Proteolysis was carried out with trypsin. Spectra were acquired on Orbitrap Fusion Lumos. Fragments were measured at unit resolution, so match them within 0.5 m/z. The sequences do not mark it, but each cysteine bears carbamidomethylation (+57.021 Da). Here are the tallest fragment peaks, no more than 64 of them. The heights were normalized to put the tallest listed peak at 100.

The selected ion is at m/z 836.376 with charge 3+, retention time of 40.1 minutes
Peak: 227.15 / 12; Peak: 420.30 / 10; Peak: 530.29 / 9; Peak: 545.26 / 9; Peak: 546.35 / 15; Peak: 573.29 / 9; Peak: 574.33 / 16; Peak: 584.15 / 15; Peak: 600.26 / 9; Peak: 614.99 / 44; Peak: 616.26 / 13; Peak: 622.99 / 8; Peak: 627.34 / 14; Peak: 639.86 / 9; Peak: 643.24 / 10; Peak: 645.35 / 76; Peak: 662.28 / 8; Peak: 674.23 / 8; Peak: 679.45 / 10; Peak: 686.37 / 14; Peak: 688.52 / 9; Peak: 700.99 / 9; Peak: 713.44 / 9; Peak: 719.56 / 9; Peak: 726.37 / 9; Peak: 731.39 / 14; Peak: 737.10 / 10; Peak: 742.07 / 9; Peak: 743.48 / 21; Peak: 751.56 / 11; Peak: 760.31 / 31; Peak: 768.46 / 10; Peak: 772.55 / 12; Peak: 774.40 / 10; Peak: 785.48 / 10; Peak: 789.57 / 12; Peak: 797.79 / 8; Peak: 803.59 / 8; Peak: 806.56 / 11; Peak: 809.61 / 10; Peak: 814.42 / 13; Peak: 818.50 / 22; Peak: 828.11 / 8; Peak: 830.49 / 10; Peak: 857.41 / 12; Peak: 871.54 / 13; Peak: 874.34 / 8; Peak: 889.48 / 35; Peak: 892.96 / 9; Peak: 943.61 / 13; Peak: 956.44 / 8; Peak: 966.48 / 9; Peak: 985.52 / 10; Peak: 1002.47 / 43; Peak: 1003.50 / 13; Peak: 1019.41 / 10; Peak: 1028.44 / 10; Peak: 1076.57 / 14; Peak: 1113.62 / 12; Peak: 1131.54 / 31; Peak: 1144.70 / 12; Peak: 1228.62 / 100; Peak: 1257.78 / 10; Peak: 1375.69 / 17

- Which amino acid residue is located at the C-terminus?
  K = lysine.

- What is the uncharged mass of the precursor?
  Computed: 2506.106 Da. Method: (m/z − 1.00728) × 3.

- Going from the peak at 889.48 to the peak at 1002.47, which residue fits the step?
  That is a gap of 112.99, so it matches leucine or isoleucine (L/I) (residue mass 113.08).

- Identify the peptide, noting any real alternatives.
  GNEMTEVLEEFPELEDPQTGDK (confident, 99%)

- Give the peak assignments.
  420.30 is y4+, 645.35 is y6+, 760.31 is y7+, 889.48 is y8+, 1002.47 is y9+, 1131.54 is y10+, 1228.62 is y11+, 614.99 is y11++, 1375.69 is y12+, 688.52 is y12++, 662.28 is b6+, 530.29 is y5-H2O+, 627.34 is y6-H2O+, 857.41 is b8-NH3+, 985.52 is y9-NH3+ or b9-H2O+, 830.49 is p-H2O+++

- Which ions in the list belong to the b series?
  b6.

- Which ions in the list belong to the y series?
  y4, y6, y7, y8, y9, y10, y11 and y12.

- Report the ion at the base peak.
  The peak at m/z 1228.62 is the ion y11+, which here means the last 11 residues (PELEDPQTGDK), charge 1+.